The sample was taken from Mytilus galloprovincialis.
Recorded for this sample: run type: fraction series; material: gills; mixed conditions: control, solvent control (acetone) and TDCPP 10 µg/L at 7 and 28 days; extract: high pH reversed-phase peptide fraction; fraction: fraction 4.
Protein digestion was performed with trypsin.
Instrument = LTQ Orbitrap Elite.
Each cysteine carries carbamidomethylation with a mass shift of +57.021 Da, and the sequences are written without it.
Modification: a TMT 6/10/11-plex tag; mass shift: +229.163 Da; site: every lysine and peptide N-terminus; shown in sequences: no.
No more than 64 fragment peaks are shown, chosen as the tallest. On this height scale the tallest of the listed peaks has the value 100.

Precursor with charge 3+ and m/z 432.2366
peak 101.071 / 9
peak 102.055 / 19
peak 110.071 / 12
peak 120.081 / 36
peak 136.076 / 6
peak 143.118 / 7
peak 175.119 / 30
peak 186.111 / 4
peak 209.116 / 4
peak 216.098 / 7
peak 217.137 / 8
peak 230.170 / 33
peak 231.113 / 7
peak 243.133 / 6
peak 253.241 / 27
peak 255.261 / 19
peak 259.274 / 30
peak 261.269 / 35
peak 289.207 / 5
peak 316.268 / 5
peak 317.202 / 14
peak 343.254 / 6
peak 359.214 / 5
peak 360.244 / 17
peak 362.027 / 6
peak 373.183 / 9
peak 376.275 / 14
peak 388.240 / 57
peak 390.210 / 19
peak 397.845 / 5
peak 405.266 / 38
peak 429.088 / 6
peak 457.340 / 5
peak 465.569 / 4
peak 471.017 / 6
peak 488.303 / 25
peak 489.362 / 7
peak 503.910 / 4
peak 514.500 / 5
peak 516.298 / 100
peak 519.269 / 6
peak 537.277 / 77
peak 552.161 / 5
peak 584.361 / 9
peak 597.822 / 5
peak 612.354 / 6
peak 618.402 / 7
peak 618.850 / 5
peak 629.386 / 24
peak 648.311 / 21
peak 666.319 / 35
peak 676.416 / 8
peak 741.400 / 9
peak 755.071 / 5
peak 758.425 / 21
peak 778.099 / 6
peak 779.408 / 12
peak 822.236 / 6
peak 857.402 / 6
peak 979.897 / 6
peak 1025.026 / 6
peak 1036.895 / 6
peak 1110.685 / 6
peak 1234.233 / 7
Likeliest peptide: SAQLEFSQR (high)
PTMs: only the fixed ones
Formula: C53[13C]4H92N15[15N]O18
Precursor error: -0.0 ppm
Explained intensity: 62%
Species: Mytilus galloprovincialis
Order taken from the database: S7-Q8
Assignments: {"imm Q": 101.071, "imm E": 102.055, "imm F": 120.081, "y_1": 175.119, "int(SQ)": 216.098, "whole tag": 230.170, "int(LE)": 243.133, "a_1": 289.207, "b_1": 317.202, "a_2": 360.244, "y_3-NH3": 373.183, "b_2": 388.240, "y_3": 390.210, "a_3": 488.303, "b_3": 516.298, "y_4-H2O": 519.269, "y_4": 537.277, "b_4-NH3": 612.354, "b_4": 629.386, "y_5-H2O": 648.311, "y_5": 666.319, "b_5-NH3": 741.400, "b_5": 758.425, "y_6": 779.408}